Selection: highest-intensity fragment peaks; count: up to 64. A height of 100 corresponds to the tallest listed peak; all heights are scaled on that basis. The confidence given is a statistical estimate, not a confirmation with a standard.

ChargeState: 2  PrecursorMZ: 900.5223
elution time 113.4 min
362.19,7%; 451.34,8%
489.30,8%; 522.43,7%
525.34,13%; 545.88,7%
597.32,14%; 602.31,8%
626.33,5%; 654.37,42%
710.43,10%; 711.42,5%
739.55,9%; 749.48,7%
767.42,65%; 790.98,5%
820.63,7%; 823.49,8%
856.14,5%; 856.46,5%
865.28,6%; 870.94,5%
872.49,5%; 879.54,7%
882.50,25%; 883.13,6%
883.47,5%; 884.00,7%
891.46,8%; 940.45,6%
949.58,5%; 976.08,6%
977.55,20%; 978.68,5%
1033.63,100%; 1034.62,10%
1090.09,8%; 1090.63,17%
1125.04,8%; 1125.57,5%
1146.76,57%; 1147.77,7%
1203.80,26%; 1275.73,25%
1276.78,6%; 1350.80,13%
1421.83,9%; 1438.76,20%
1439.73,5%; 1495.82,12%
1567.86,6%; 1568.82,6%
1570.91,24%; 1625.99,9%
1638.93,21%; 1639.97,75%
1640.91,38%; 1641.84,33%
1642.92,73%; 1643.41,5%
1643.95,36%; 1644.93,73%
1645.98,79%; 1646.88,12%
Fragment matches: y5 597.32, y6 710.43, y7 823.49, y9 1033.63, y10 1146.76, y11 1275.73, y12 1438.76, b2 525.34, b3 654.37, b4 767.42, b6 977.55, b7 1090.63, b8 1203.80, b9 1350.80, b10 1421.83, b12 1625.99, b4-18 749.48, a3 626.33, a4 739.55, a6 949.58, precursor-18(2+) 891.46, y6 13C 711.42, b6 13C 978.68, y9 13C 1034.62, y10 13C 1147.77, y11 13C 1276.78, y12 13C 1439.73
Hits:
  [+304.2071]-GYELPLLLFAGFR (high)
Molecular formula: C82[13C]7H135N17[15N]2O20
Calculated mass: 1799.0306 Da
Matched intensity: 44%
Bonds covered: 10 of 12
From protein: Transcriptional regulator, MarR family (KY5_3610, A0A291QAQ1)
Protein positions: 29-41
Measured neutral mass: 1799.030 Da
Order taken from the database: P5-L6, G11-F12

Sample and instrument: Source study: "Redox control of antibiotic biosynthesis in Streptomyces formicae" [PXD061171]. The material is from Streptomyces formicae. Sample details: material: whole-cell biomass; medium: SFM agar; time: 5 days growth. Protease: trypsin. Spectra from Orbitrap Eclipse, fragmentation method CID. Fragments were measured at unit resolution, so match them within 0.5 m/z.